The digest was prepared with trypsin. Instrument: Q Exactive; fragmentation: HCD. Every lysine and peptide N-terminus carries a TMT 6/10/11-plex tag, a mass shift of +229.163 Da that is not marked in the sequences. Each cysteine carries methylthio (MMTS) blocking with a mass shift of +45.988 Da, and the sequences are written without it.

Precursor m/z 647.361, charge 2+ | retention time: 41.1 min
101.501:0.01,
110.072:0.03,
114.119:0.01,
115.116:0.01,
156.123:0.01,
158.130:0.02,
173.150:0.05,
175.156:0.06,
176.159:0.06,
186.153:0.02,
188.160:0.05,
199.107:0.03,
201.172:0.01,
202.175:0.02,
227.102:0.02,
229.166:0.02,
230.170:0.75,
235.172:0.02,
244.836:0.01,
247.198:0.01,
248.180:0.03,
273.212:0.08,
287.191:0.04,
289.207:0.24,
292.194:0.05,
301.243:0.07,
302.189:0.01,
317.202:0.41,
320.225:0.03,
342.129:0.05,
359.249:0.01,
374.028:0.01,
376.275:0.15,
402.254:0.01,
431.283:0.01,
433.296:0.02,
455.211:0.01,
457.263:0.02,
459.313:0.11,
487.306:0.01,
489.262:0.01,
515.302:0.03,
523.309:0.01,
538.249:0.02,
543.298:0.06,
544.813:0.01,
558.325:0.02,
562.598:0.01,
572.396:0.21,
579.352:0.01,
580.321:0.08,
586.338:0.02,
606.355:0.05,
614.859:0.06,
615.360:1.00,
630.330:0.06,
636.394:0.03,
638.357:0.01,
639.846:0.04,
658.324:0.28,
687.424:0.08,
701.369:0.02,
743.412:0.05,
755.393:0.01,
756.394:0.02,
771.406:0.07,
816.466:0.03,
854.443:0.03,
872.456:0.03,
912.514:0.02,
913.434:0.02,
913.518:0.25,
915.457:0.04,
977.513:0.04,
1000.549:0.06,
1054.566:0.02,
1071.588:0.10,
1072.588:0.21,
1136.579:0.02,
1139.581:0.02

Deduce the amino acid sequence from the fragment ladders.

Taking the precursor at m/z 647.361 with its charge of 2+, we get a neutral mass of 1292.707 Da.

The y series goes from the C-terminus, and its starting value is water plus a proton (19.018):
y1 376.275: +357.257 = K(+229.16)
y2 523.309: +147.034 = M(+15.99)
y3 636.394: +113.085 = L/I
y? 977.513: +341.119 = an unread stretch
Interval from the last y ion to the full peptide (MH+): 316.20 = S with the terminal +229.16

The b ions, taken from the N-terminus, build up from a proton (1.007):
b1 317.202: +316.195 = S with the terminal +229.16
b3 543.298: +226.096 = a gap consistent with E + P
b4 658.324: +115.026 = D
b5 771.406: +113.082 = L/I
The last b ion falls 504.30 short of MH+ minus water, which corresponds to a gap consistent with K(+229.16) + M(+15.99)

Combined: S<gap 226.096>DLM(ox)K. These steps give only the mass of each gap. L = Leu or Ile.

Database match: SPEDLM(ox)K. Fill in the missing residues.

- PE: calculated 226.095, observed 226.096
Calculated mass 1292.705 Da; observed 1292.707 Da.

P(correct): 95%
Annotation:
615.360 precursor-CH4SO^2
230.170 cleaved tag
317.202 b1
658.324 b4
913.518 y6-CH4SO
289.207 a1
572.396 y3-CH4SO
376.275 y1
459.313 y2-CH4SO
687.424 y4-CH4SO
771.406 b5
630.330 a4
543.298 b3
342.129 internal-PED
743.412 a5
977.513 y6
515.302 a3
854.443 b6-CH4SO
636.394 y3
816.466 y5-CH4SO
457.263 y6-CH4SO^2
523.309 y2
359.249 y1-NH3
455.211 internal-PEDL
489.262 y6^2
638.357 precursor-H2O^2